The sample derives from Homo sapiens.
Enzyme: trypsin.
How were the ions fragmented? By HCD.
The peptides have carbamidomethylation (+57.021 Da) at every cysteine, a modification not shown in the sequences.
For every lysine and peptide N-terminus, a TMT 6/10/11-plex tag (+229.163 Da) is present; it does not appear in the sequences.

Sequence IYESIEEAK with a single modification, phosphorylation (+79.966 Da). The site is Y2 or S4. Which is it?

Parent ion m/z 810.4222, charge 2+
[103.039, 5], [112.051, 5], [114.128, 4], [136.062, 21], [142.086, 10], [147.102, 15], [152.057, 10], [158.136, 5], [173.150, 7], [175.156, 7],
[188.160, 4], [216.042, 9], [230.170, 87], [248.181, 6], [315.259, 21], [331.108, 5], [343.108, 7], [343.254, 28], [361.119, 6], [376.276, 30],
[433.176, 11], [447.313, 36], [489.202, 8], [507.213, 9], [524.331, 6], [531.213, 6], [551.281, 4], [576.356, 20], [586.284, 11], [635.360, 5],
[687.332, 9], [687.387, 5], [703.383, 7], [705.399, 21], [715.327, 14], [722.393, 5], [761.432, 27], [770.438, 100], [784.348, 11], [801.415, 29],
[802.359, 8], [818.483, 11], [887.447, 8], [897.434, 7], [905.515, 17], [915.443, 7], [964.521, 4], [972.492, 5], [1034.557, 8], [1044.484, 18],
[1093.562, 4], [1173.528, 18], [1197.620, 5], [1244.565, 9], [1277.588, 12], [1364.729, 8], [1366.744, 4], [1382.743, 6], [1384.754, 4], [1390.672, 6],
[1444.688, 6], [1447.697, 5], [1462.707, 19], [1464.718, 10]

The peptide is IY[Phospho]ESIEEAK, with the modification on Y2. The modification must be on Y2, not on S4, to fit b2 at 586.284, b3 at 715.327 and y6 at 905.515.

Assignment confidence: 0.99
Annotated peaks: 216.042 = imm. Y(ph); 230.170 = cleaved tag; 315.259 = a1; 343.254 = b1; 376.276 = y1; 447.313 = y2; 576.356 = y3; 586.284 = b2; 687.332 = a3; 687.387 = y4-H2O; 705.399 = y4; 715.327 = b3; 761.432 = precursor-H3PO4++; 784.348 = b4-H2O; 801.415 = precursor-H2O++; 802.359 = b4; 818.483 = y5; 887.447 = a5; 897.434 = b5-H2O; 905.515 = y6; 915.443 = b5; 1034.557 = y7; 1044.484 = b6; 1173.528 = b7; 1244.565 = b8; 1277.588 = y8